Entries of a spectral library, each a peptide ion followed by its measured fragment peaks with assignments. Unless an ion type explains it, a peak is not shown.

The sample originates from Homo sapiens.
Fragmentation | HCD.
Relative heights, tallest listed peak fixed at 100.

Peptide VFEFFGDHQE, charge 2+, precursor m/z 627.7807
110.073 9 H immonium
120.082 77 F immonium
219.151 100 a2
247.146 54 b2
249.125 19 internal FE-CO
253.097 6 internal DH
258.110 8 y2-H2O
266.126 7 internal HQ
276.121 3 y2
277.121 23 internal FE
310.118 6 internal GDH
376.189 23 b3
413.181 27 y3
424.188 7 internal FEF
438.178 7 internal GDHQ
457.186 7 internal FGDH
495.265 3 a4
523.260 4 b4
528.208 6 y4
567.224 4 y5-H2O
568.210 5 y5-NH3
585.234 39 y5
714.297 4 y6-H2O
715.275 10 y6-NH3
732.304 49 y6
861.356 11 y7-H2O
862.352 12 y7-H2O iso1
879.370 47 y7
990.402 22 y8-H2O
1008.414 45 y8
1155.482 12 y9
Reliability: high

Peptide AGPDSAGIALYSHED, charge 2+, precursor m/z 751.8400
110.072 9 H immonium
213.089 48 internal PD
225.098 10 internal SH
245.078 8 y2-H2O
270.110 26 internal GPD
300.120 31 internal PDS
341.146 34 b4
400.146 42 y3
410.166 8 b5-H2O
428.178 7 b5
481.208 29 b6-H2O
487.176 55 y4
541.263 12 internal PDSAGI
641.327 10 a8
650.245 42 y5
669.322 16 b8
763.330 36 y6
834.365 100 y7
947.451 9 y8
1004.464 74 y9
1075.510 12 y10
Reliability: high